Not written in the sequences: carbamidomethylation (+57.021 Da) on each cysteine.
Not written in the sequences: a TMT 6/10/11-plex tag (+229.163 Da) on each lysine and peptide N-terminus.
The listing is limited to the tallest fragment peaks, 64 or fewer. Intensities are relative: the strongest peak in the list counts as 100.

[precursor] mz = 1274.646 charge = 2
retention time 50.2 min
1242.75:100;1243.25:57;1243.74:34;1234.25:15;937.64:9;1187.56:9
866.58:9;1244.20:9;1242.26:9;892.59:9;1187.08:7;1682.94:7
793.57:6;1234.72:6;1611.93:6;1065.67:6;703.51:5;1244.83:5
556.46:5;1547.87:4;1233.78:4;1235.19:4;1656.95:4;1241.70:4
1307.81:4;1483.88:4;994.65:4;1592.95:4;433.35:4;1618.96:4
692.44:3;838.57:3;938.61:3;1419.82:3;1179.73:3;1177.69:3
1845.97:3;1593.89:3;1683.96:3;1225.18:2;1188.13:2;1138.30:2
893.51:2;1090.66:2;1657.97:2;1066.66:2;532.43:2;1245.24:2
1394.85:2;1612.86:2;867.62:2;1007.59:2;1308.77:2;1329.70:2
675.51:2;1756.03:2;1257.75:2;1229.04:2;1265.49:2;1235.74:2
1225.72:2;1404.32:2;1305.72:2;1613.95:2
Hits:
- VINFYAGANQSM[Oxidation]N[Deamidated]VTCVGK: 0.99
Modified residues: oxidation on M12 and deamidation on N13
Molecular formula: C105[13C]8H180N26[15N]2O34S2
Calculated monoisotopic mass: 2547.2867 Da
Share of listed intensity explained: 29%
Bonds covered: 15 of 18
Precursor neutral mass: 2547.277 Da
Fragment matches:
433.35: y2
532.43: y3
692.44: y4
793.57: y5
892.59: y6
1007.59: y7
1241.70: y9
1483.88: y11
1611.93: y13
1682.94: y14
1845.97: y15
556.46: b3
703.51: b4
866.58: b5
937.64: b6
994.65: b7
1065.67: b8
1179.73: b9
1307.81: b10
1394.85: b11
1656.95: b13
1756.03: b14
838.57: a5
867.62: b5 iso1
893.51: y6 iso1
938.61: b6 iso1
1066.66: b8 iso1
1308.77: b10 iso1
1612.86: y13 iso1
1657.97: b13 iso1
1683.96: y14 iso1

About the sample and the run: The sample was sourced from Mus musculus. Sample conditions: material: cerebral cortex; time: adult; extract: N-glycopeptides (HILIC and multi-lectin enrichment, PNGase F deglycosylated); fraction: 13. Protease: trypsin. Mass spectrometer: Orbitrap Fusion Lumos. Fragmentation method: CID. Fragment tolerance: 0.5 m/z.